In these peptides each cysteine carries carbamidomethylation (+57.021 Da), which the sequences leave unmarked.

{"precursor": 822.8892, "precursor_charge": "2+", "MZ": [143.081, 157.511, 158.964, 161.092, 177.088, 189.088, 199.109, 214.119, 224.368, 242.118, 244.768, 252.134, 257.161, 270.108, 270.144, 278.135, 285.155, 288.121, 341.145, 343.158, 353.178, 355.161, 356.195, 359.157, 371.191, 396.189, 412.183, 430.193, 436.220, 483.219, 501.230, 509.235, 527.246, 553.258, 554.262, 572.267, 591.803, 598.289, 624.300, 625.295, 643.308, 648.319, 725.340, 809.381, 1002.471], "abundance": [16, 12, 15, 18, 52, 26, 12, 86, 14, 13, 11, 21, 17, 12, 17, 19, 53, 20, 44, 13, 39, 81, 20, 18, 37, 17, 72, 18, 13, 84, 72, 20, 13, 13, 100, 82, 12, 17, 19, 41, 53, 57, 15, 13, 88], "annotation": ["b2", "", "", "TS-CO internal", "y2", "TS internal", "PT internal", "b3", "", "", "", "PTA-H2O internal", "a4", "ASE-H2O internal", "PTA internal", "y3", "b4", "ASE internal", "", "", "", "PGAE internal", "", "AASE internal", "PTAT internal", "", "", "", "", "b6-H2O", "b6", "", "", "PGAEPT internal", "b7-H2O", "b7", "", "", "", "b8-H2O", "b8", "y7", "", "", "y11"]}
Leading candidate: AAAASEAAPGAEPTATTSA
Reliability: confident
Monoisotopic mass: 1643.7639 Da | Precursor error: -0.0 ppm | Explained intensity: 73% | Bond coverage: 9 of 18 | Neutral mass: 1643.764 Da | Residues the ladder does not order: S5-E6, P9-E12, P13-T16, S18-A19

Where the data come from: The sample under study is from Verticillium dahliae JR2. The study examines how the transcription factor Vta3 of the tomato wilt fungus Verticillium dahliae controls virulence genes and the regulator Mtf1. For proteomics, GFP-Trap pull-downs from the wild type, a free-GFP strain and a Vta3-GFP strain tested whether Mtf1 co-purifies with Vta3. Conditions of this sample: strain: JR2; material: mycelium; medium: potato dextrose medium; time: 5 days growth; extract: GFP-Trap pull-down eluate. The enzyme used for digestion was trypsin. The measurements were made on Q Exactive HF. Where isotope peaks gave a fragment's charge, it was converted to its singly charged m/z.